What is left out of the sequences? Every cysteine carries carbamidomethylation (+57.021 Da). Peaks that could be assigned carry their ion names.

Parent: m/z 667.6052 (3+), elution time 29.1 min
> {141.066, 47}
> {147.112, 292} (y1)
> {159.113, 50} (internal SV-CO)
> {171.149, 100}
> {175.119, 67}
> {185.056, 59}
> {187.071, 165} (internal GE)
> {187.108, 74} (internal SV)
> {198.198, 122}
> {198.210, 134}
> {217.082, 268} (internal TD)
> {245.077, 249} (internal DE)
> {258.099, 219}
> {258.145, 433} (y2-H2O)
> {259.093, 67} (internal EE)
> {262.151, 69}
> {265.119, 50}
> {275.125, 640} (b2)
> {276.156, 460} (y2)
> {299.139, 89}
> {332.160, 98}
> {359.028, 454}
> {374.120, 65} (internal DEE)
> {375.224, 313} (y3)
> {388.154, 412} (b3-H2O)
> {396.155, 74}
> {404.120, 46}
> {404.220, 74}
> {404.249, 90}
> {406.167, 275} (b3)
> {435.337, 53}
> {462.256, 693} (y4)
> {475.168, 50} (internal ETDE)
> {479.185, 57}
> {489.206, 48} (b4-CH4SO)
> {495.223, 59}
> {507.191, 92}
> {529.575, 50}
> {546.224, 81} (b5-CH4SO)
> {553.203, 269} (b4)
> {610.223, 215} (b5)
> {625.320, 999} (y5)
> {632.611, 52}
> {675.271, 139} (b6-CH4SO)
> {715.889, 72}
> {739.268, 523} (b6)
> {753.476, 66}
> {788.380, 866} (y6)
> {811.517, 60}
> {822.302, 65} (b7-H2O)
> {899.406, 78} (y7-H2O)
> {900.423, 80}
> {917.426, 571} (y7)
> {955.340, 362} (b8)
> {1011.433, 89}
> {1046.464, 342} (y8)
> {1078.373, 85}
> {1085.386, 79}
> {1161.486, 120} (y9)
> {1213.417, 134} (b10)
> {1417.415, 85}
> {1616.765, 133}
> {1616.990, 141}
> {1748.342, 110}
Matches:
1. HHMM[Oxidation]GETDEEYYSVEK | near certain, 98%
PTMs: oxidation on M4
Precursor mass error: +0.5 ppm
Share of listed intensity explained: 75%
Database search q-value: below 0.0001

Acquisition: Material from Schistosoma mansoni was analysed. Recorded for this sample: material: esophageal fragment; time: adult, 45 days after mouse infection. Enzyme: trypsin.